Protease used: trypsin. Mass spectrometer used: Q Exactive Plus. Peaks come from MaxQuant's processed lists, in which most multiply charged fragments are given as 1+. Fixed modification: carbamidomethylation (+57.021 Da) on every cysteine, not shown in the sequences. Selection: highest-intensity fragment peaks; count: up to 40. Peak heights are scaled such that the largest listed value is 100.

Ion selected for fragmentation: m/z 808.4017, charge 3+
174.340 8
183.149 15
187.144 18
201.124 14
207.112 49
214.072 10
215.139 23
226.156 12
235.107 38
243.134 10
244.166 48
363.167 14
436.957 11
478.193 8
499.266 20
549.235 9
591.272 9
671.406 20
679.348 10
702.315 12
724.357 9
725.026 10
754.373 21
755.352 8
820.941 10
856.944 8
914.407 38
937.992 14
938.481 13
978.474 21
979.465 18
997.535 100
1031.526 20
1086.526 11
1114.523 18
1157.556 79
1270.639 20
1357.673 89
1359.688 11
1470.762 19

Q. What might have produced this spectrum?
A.
* YAQGEYAGIISICPNDGKELPK, very high, 99%

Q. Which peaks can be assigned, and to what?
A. {"internal IS": 201.12, "a(2)": 207.11, "internal EL-CO": 215.14, "y(2)-H2O": 226.16, "b(2)": 235.11, "internal EL": 243.13, "y(2)": 244.17, "b(3)": 363.17, "internal QGEY": 478.19, "y(9)++": 499.27, "b(5)": 549.24, "y(6)": 671.41, "y(12)++": 679.35, "y(15)++": 820.94, "y(17)++": 937.99, "y(9)": 997.54, "y(20)-NH3++": 1086.53, "y(10)": 1157.56, "y(11)": 1270.64, "y(12)": 1357.67, "y(13)": 1470.76}

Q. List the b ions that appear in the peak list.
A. b2, b3 and b5.